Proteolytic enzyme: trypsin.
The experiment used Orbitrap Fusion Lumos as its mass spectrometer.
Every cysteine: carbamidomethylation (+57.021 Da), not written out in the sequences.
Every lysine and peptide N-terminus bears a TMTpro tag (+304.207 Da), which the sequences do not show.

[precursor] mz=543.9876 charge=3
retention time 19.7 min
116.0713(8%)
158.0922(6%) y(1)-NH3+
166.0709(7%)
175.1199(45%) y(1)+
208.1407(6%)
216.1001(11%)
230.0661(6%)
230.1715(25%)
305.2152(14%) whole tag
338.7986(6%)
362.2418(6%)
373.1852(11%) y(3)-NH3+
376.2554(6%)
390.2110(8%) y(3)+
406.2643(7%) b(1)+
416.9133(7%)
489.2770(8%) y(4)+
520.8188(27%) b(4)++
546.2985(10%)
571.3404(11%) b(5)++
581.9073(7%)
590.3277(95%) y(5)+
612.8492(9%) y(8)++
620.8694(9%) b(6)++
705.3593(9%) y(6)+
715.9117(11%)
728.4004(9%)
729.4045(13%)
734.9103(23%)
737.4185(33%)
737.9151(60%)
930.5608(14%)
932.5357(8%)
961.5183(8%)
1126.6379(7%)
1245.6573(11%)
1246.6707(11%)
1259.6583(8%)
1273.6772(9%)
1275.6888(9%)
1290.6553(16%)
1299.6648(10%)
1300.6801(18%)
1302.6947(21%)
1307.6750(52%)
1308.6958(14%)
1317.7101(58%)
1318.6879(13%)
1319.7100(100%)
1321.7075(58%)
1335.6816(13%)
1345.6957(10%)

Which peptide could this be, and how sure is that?
TSKDTVSQR (prob. 0.99)

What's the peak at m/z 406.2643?
The m/z 406.2643 peak is b(1)+, meaning the first residue (T), charge 1+.

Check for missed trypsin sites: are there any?
1, after K3.

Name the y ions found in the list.
y1, y3, y4, y5, y6 and y8.

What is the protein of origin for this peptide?
AP-2 complex subunit alpha-2 (Ap2a2, P17427), residues 921 to 929.